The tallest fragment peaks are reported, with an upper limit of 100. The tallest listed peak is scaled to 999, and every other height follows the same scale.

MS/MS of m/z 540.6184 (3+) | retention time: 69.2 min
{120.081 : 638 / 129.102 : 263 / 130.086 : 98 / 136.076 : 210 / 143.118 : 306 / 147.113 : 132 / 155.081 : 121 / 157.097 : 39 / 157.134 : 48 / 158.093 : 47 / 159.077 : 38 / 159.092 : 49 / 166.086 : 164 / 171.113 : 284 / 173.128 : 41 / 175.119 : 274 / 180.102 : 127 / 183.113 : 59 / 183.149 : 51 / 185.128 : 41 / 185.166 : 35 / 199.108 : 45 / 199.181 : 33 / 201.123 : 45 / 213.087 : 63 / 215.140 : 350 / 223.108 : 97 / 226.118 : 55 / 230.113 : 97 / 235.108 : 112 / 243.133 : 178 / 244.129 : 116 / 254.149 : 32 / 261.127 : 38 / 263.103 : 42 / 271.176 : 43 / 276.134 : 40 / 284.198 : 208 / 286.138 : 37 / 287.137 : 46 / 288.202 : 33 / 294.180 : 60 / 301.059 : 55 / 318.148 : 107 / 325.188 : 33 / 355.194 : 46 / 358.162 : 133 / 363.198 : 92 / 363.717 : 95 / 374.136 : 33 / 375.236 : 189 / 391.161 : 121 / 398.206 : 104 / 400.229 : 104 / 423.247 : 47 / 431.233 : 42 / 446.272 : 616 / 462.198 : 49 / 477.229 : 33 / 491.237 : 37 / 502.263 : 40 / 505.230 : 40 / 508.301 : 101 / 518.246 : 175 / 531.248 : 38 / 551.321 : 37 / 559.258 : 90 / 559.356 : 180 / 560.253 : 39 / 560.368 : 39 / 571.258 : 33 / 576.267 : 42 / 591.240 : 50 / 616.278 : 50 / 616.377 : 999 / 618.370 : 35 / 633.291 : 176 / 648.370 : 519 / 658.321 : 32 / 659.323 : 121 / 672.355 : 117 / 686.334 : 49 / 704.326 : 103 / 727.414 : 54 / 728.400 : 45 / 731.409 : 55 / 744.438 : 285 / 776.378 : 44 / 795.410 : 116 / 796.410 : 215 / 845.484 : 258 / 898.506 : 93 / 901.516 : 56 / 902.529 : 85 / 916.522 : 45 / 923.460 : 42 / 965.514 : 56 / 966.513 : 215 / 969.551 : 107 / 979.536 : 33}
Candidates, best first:
* LEDFQAATQGIASLR, 99%
Modifications: none
Chemical formula: C70H114N20O24
Theoretical neutral mass: 1618.8315 Da
Share of listed intensity explained: 51%
Bonds covered: 13 of 14
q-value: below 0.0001
Species: Paracoccus denitrificans
Observed mass: 1618.833 Da
Stretches of unproven order: L1-E2
Ion assignments: 120.08: immonium F, 157.13: int(IA-CO), 158.09: y1-NH3, 159.08: int(AS), 173.13: int(SL-CO), 175.12: y1, 183.11: int(SL-H2O), 185.13: int(IA), 201.12: int(SL), 215.14: a2, 226.12: int(AAT-H2O), 230.11: int(TQ), 235.11: int(DF-CO), 243.13: b2, 244.13: int(AAT), 263.10: int(DF), 271.18: y2-NH3, 276.13: int(FQ), 287.14: int(TQG), 288.20: y2, 358.16: b3, 363.72: y7-H2O 2+, 375.24: y3, 391.16: int(DFQ), 423.25: y8 2+, 446.27: y4, 462.20: int(DFQA), 505.23: b4, 559.36: y5, 616.38: y6, 633.29: b5, 704.33: b6, 727.41: y7-NH3, 744.44: y7, 845.48: y8, 898.51: y9-H2O, 916.52: y9, 969.55: y10-H2O
Likely co-fragmented peptide: IGIM[Oxidation]PGSIFK (2+, m/z 539.80): 147.11: y1, 171.11: b2, 284.20: b3, 294.18: y2, 431.23: b4, 551.32: y5, 648.37: y6, 795.41: y7, 965.51: y9

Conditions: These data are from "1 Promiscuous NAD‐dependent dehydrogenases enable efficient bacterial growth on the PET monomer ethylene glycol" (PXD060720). Sample organism: Paracoccus denitrificans SD1. The protease used was trypsin. Measured on Orbitrap Exploris 480 (HCD).